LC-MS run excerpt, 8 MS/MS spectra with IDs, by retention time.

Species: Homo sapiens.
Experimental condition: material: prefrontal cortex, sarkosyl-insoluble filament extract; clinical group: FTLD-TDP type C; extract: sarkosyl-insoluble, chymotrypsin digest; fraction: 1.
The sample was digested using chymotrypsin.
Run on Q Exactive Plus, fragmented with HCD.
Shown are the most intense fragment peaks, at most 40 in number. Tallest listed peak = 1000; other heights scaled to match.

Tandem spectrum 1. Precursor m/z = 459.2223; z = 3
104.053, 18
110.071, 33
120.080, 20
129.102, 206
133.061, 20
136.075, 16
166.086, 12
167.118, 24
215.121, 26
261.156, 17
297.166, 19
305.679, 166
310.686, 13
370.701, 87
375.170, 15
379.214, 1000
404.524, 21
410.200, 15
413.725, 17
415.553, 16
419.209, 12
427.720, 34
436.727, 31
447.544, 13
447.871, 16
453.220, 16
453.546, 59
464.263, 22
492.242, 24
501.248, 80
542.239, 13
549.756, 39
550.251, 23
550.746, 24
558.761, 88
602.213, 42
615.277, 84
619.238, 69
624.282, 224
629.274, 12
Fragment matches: y1 = 166.086, y4 = 464.263, y5++ = 310.686, y6++ = 379.214, y7++ = 436.727, y8++ = 501.248, y9++ = 558.761, y10++ = 624.282, b3 = 375.170, b5 = 619.238, y6-NH3++ = 370.701, y7-H2O++ = 427.720, y8-H2O++ = 492.242, y9-H2O++ = 549.756, y9-NH3++ = 550.251, y10-H2O++ = 615.277, b5-NH3 = 602.213, precursor-H2O+++ = 453.220, precursor-NH3+++ = 453.546, immonium M = 104.053, immonium H = 110.071, immonium F = 120.080
Call: KMDEDHRARAF, probability 99%
Monoisotopic mass: 1374.6463 Da
Precursor mass error: -0.9 ppm
Bonds covered: 8 of 10
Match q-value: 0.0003
Source protein: Protein-arginine deiminase type-2 (PADI2, Q9Y2J8)

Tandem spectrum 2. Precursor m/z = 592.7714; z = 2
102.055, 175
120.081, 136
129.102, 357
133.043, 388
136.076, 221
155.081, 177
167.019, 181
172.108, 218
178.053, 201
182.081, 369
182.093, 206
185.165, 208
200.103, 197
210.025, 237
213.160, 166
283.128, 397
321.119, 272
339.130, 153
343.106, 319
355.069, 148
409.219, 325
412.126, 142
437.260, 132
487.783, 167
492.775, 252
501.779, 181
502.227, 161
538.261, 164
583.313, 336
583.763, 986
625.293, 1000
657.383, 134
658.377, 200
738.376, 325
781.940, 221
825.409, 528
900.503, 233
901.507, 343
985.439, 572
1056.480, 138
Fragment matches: y1 = 182.081, y3 = 409.219, y4 = 538.261, y5 = 625.293, y6 = 738.376, y7 = 825.409, y8 = 985.439, y9 = 1056.480, b2 = 200.103, b2-H2O = 182.093, b3-NH3 = 343.106, a2 = 172.108, precursor-H2O++ = 583.763, immonium E = 102.055, immonium C(cam) = 133.043, immonium Y = 136.076
Call: QAC(+57.02)SISEARY, probability 99%
Monoisotopic mass: 1183.5292 Da
Precursor mass error: -0.8 ppm
Bonds covered: 8 of 9
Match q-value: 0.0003
Source protein: Glutamate--cysteine ligase catalytic subunit (GCLC, P48506)

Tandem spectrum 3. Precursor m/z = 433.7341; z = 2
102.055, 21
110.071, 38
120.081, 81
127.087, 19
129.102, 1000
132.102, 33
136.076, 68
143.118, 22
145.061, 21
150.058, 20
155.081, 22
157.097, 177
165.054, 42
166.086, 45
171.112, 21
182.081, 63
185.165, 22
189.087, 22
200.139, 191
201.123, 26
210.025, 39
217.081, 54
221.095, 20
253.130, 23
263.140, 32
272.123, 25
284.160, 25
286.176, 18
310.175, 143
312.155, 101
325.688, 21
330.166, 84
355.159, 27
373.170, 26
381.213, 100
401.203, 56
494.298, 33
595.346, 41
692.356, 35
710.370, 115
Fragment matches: y1 = 182.081, y2 = 310.175, y3 = 381.213, y4 = 494.298, y5 = 595.346, y6 = 710.370, b2 = 157.097, b3 = 272.123, b4 = 373.170, y6-H2O = 692.356, b4-H2O = 355.159, a2 = 129.102, internal DT-CO = 189.087, internal AK = 200.139, internal DT = 217.081, internal TIA = 286.176, internal DTI-H2O = 312.155, internal DTI = 330.166, internal DTIA = 401.203, immonium Y = 136.076
Call: GVDTIAKY, probability 99%
Monoisotopic mass: 865.4545 Da
Precursor mass error: -1.0 ppm
Bonds covered: 6 of 7
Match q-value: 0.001
Source protein: UBX domain-containing protein 6 (UBXN6, Q9BZV1)

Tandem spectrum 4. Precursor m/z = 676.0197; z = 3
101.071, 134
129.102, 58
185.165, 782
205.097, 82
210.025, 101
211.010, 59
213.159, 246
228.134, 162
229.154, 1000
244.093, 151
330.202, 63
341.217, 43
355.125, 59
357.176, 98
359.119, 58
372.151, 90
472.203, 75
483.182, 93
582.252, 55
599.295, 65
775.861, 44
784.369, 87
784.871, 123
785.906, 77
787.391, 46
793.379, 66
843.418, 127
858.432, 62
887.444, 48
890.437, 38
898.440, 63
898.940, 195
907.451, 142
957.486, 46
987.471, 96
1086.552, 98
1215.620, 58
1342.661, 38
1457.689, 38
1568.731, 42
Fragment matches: y2 = 229.154, y3 = 330.202, y8 = 887.444, y11 = 1215.620, y15++ = 785.906, y16++ = 843.418, y17++ = 907.451, b2 = 213.159, b3 = 341.217, y17-H2O++ = 898.440, y17-NH3++ = 898.940, b17-H2O++ = 890.437, a2 = 185.165, internal VQ = 228.134, internal QD = 244.093, internal QVE = 357.176, internal DDQ = 359.119, internal QDGA = 372.151, immonium Q = 101.071
Call: LVQDGAQVEAKAKDDQTPL, probability 90%
Monoisotopic mass: 2025.0378 Da
Precursor mass error: -0.3 ppm
Bonds covered: 7 of 18
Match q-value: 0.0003
Source protein: Ankyrin-3 (ANK3, Q12955)

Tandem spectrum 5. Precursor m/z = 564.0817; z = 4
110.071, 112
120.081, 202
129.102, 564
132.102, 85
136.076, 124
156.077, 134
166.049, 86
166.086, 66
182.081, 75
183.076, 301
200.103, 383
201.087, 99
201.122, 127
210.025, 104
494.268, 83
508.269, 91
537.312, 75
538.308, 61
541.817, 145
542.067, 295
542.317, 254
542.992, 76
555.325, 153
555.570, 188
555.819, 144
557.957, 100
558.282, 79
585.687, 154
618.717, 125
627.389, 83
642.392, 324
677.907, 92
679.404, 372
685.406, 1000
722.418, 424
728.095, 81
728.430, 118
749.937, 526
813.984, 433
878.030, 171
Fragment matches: y1 = 132.102, y12++ = 627.389, y13++ = 677.907, y15++ = 749.937, y16++ = 813.984, y16+++ = 542.992, y17++ = 878.030, y17+++ = 585.687, y18+++ = 618.717, y19+++ = 642.392, y20+++ = 685.406, y21+++ = 728.095, b2 = 200.103, b2-NH3 = 183.076, internal EA = 201.087, y21+++ 13C = 728.430
Call: AQEAVKKGSTAVGVRGRDIVVL, probability 90%
Monoisotopic mass: 2252.2965 Da
Precursor mass error: +0.5 ppm
Bonds covered: 10 of 21
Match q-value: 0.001
Source protein: Proteasome subunit alpha type-7 (PSMA7, O14818)

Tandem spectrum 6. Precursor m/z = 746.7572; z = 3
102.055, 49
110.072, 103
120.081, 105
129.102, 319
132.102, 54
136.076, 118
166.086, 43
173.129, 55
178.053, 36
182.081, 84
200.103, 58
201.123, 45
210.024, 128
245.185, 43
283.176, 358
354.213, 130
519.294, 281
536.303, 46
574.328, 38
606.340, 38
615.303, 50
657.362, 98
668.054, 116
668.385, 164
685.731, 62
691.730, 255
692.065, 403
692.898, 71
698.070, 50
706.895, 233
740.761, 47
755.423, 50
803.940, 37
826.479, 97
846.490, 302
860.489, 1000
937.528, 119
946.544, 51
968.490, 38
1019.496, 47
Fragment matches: y1 = 166.086, y5 = 519.294, y8 = 826.479, b5 = 615.303, b11++ = 657.362, b12++ = 706.895, b13++ = 755.423, b14++ = 803.940, b15++ = 860.489, b17++ = 937.528, precursor-H2O+++ = 740.761, internal PGK = 283.176, internal PGKA = 354.213, immonium E = 102.055, immonium F = 120.081
Call: RSELERESKVVVPPLPGKAF, probability 90%
Monoisotopic mass: 2237.2532 Da
Precursor mass error: -1.5 ppm
Bonds covered: 8 of 19
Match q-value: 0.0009
Source protein: Sorting nexin-3 (SNX3, O60493)

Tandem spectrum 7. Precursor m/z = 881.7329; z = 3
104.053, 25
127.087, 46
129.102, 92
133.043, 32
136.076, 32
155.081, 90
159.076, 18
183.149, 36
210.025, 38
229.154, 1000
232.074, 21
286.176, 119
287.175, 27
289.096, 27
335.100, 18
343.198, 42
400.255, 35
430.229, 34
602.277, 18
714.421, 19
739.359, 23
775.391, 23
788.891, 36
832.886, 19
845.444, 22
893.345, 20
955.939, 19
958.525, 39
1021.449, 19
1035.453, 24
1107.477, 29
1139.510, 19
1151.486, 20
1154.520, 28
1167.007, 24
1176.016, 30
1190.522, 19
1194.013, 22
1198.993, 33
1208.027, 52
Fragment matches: y2 = 229.154, y3 = 286.176, y4 = 343.198, y5 = 430.229, y7 = 602.277, y9 = 893.345, b2 = 159.076, b4 = 400.255, b7 = 714.421, b15++ = 739.359, b16++ = 788.891, b19++ = 955.939, b22++ = 1107.477, b25++ = 1208.027, internal GP-CO = 127.087, internal GP = 155.081, internal C(+57.02)A = 232.074, internal C(+57.02)AG = 289.096, internal SSC(+57.02) = 335.100, immonium M = 104.053, immonium C(cam) = 133.043
Call: GTKIKDAM(+15.99)IC(+57.02)AGASGVSSC(+57.02)MGDSGGPL, probability 98%
Monoisotopic mass: 2642.1808 Da
Precursor mass error: -1.5 ppm
Bonds covered: 12 of 26
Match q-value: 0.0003
Source protein: Chymotrypsinogen A (P00766)

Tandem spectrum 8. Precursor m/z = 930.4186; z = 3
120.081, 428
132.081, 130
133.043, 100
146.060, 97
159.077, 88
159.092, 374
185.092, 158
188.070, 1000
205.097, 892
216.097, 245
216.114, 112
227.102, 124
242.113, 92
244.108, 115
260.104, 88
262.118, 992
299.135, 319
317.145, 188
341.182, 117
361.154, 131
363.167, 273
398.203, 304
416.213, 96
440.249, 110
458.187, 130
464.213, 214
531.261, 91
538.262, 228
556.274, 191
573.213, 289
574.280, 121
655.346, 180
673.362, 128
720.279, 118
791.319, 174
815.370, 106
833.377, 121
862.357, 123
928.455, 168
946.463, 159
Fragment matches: y1 = 205.097, y2 = 262.118, y3 = 363.167, y4 = 464.213, b2 = 216.097, b3 = 317.145, b4 = 416.213, b6 = 574.280, b8 = 833.377, b9 = 946.463, y2-H2O = 244.108, b3-H2O = 299.135, b4-H2O = 398.203, b6-H2O = 556.274, b7-H2O = 655.346, b8-H2O = 815.370, b9-H2O = 928.455, internal SA = 159.077, internal PS = 185.092, internal VC(+57.02) = 260.104, internal TC(+57.02)V = 361.154, internal PSASD = 458.187, internal PSASDD = 573.213, immonium F = 120.081, immonium C(cam) = 133.043, immonium W = 159.092
Call: SQTVSAVC(+57.02)LPSASDDFAAGTTC(+57.02)VTTGW, probability 90%
Monoisotopic mass: 2788.2320 Da
Precursor mass error: +0.7 ppm
Bonds covered: 10 of 26
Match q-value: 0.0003
Source protein: Chymotrypsinogen A (P00766)